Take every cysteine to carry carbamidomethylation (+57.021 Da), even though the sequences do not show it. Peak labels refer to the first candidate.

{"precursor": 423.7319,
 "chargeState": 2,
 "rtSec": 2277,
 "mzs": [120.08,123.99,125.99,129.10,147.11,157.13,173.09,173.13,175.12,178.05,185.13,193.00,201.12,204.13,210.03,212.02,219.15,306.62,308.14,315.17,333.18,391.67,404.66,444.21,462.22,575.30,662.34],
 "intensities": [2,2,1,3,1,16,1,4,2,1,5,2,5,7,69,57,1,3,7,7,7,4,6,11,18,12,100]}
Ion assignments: {"147.11": "y1+", "204.13": "y2+", "333.18": "y3+", "462.22": "y4+", "575.30": "y5+", "662.34": "y6+", "185.13": "b2+", "129.10": "y1-H2O+", "315.17": "y3-H2O+", "444.21": "y4-H2O+", "157.13": "a2+", "173.13": "int. LS-CO", "201.12": "int. LS"}
Leading candidate: ALSIEEGK
Estimated confidence: high
PTMs: none
Calculated mass: 845.4494 Da
Mass error: -0.2 ppm
Cleavages seen: 6 of 7
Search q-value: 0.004
From protein: Laminin subunit alpha-4 (LAMA4, Q16363)
Location: 288-295
Protein's organism: Homo sapiens
Measured neutral mass: 845.449 Da

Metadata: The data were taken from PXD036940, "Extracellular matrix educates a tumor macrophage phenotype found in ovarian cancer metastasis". This one is from Homo sapiens. Sample details: clinical group: ovarian cancer metastasis; extract: ECM enrichment, urea solubilization, trypsin digest. The digestion used trypsin. Tandem mass spectra were obtained on Q Exactive.